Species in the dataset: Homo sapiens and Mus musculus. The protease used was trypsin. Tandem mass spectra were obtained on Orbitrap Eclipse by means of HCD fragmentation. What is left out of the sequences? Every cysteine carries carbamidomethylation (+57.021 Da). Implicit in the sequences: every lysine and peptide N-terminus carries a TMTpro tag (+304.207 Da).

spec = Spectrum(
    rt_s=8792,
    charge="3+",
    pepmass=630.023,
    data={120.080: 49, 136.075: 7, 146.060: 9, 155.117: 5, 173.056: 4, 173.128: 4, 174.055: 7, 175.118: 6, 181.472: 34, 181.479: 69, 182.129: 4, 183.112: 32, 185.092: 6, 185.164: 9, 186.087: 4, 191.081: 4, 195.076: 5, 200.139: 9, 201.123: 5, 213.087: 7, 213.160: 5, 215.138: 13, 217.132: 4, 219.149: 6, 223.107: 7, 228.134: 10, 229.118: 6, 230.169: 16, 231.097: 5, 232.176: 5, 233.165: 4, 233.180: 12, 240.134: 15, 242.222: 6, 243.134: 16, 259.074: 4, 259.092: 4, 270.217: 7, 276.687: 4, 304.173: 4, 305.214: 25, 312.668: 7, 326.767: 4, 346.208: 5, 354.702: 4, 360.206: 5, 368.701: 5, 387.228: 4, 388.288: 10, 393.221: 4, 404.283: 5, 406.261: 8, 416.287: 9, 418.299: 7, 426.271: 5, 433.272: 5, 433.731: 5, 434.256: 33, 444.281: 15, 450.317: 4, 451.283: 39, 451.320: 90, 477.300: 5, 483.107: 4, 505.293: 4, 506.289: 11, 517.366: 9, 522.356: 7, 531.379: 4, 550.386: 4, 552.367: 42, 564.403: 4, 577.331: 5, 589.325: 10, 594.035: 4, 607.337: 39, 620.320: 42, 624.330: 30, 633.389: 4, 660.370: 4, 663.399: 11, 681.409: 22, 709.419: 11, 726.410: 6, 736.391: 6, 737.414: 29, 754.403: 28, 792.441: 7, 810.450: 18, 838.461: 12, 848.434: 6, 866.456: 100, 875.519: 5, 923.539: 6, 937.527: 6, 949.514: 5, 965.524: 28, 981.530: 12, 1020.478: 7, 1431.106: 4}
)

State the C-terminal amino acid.
Lysine, written K.

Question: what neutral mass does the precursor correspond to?
It is 1887.047 Da, since (m/z − 1.00728) × 3 gives that value.

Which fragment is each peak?
276.687 is y2^2, 305.214 is cleaved tag, 406.261 is a1, 434.256 is b1, 451.320 is y1, 552.367 is y2, 624.330 is b2, 663.399 is y3-H2O, 681.409 is y3, 709.419 is a3, 737.414 is b3, 792.441 is y4-H2O, 810.450 is y4, 838.461 is a4, 866.456 is b4, 923.539 is y5, 937.527 is a5, 965.524 is b5

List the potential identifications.
EW[+3.9949]LEVLEETK
How sure: 90%
Could also be: -